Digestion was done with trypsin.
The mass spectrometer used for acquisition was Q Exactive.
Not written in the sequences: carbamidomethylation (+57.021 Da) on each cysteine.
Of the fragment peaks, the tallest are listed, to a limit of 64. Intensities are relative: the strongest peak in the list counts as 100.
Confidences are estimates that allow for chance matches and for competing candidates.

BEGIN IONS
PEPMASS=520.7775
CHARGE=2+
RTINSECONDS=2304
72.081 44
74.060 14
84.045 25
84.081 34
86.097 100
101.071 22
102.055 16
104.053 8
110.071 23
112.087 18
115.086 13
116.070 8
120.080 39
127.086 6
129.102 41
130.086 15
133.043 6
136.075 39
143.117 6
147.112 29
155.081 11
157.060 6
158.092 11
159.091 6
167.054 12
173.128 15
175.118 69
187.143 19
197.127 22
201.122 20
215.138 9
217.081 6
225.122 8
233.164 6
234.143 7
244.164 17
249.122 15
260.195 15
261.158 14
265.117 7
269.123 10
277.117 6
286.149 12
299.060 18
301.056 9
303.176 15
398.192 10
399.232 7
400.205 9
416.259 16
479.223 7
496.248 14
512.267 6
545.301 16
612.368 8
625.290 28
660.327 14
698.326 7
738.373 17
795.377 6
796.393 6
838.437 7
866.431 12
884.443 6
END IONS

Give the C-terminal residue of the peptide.
Arginine (R)

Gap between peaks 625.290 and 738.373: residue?
The difference is 113.083, which corresponds to leucine or isoleucine (L/I), residue mass 113.084.

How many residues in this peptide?
8 residues long.

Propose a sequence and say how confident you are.
[-17.0265]-QLRDEIQR
Match probability: 0.99
Next best: none found

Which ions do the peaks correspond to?
y(1)	175.118
y(2)	303.176
y(3)	416.259
y(4)	545.301
y(5)	660.327
b(2)	225.122
b(4)	496.248
b(5)	625.290
b(6)	738.373
b(7)	866.431
y(1)-NH3	158.092
y(2)-NH3	286.149
y(3)-NH3	399.232
y(6)-NH3 2+	400.205
b(4)-NH3	479.223
a(1)	84.045
a(2)	197.127
a(7)	838.437
p-NH3 2+	512.267
imm(L/I)	86.097
imm(Q)	101.071
imm(E)	102.055
imm(R-NH3)	112.087

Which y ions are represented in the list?
y1, y2, y3, y4 and y5.

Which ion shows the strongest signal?
The identity of the m/z 86.097 peak is imm(L/I): the immonium ion of leucine or isoleucine.

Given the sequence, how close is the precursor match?
Calculated m/z 520.7778 implies an error of -0.6 ppm.

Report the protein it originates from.
Periplakin (PPL, A0A671V0I1), residues 1272 to 1279.